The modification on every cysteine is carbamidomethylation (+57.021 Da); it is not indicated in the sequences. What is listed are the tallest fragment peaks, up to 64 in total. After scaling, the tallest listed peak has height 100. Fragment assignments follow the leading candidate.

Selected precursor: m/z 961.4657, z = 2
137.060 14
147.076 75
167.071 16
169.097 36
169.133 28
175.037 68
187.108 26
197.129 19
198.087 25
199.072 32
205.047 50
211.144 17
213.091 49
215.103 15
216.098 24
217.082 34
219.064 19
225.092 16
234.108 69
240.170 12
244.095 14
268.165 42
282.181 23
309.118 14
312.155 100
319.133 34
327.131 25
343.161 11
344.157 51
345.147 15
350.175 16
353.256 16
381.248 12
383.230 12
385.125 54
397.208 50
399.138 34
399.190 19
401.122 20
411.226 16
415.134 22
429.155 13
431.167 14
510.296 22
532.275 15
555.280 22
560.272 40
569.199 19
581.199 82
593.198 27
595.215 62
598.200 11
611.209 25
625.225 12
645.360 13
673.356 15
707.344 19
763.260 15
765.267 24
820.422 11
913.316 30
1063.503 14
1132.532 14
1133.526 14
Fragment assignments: 147.076 y1, 211.144 b2, 216.098 y2-H2O, 217.082 y2-NH3, 234.108 y2, 244.095 internal GGE, 268.165 internal PAV, 282.181 b3, 312.155 internal PVD, 343.161 internal DVQ, 344.157 y3-H2O, 353.256 a4, 381.248 b4, 397.208 internal PAVE, 399.190 internal SPVD, 411.226 internal PVDV, 510.296 b5, 560.272 internal PAVEY, 645.360 a6, 673.356 b6, 707.344 internal PAVEYF, 820.422 b7, 1063.503 b10, 1132.532 b11-H2O, 1133.526 b11-H2O iso1
Possible identities: {"IPAVEYFGGESPVDVQSQ": "near certain, 99%"}
Mods: none | Monoisotopic mass: 1920.9105 Da | Error: +3.3 ppm | Backbone bonds with an ion: 9 of 17 | Protein: Fatty acid synthase subunit beta (FAS1, P07149)

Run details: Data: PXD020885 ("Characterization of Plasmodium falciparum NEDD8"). In terms of species, the sample is from Saccharomyces cerevisiae. The digest was prepared with trypsin. The spectra come from Q Exactive HF, and fragmentation was by HCD.